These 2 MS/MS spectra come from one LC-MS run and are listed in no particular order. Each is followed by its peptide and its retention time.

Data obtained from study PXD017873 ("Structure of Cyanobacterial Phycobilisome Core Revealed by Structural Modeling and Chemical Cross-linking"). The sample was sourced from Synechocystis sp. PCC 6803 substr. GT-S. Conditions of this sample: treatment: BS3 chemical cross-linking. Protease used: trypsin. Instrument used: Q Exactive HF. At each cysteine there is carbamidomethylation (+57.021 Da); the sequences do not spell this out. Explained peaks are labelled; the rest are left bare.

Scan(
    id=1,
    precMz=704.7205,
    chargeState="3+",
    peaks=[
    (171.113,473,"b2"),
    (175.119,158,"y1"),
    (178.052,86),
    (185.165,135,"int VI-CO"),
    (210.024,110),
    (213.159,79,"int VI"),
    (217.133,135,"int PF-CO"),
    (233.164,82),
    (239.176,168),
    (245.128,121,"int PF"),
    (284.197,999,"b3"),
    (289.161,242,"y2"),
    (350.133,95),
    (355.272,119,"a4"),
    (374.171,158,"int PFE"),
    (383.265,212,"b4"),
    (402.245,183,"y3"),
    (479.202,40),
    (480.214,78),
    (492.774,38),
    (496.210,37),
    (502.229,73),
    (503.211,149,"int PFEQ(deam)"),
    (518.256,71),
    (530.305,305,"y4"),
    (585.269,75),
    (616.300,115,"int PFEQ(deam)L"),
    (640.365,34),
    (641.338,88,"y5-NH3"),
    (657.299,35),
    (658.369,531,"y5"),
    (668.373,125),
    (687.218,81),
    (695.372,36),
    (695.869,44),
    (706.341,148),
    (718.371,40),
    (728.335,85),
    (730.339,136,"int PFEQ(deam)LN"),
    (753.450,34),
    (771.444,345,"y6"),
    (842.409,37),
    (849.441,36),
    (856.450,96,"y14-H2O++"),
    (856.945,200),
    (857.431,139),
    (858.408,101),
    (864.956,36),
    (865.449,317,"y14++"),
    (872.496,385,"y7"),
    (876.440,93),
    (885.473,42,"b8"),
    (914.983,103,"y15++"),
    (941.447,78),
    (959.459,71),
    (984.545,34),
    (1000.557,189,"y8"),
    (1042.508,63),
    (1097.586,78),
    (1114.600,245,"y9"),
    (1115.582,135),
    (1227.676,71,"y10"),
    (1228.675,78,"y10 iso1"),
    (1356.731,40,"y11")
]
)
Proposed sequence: AVIVPFEQ(deam)LNQTLQQINR, fairly high
tR = 81.8 min

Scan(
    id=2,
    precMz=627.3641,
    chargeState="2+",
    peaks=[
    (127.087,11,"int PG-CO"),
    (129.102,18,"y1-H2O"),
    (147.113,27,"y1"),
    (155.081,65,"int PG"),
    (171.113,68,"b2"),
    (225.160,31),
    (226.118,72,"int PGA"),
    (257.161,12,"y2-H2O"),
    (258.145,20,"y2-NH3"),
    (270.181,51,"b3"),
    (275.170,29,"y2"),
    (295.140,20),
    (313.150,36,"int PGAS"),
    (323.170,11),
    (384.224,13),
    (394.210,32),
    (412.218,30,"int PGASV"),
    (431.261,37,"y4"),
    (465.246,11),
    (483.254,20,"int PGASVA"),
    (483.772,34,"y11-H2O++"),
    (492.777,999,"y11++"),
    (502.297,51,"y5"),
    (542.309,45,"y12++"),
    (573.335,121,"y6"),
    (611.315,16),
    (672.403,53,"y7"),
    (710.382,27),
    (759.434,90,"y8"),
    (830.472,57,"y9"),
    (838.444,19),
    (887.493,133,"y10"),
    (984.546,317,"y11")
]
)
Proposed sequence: LGVPGASVAAGVQK, high
tR = 42.6 min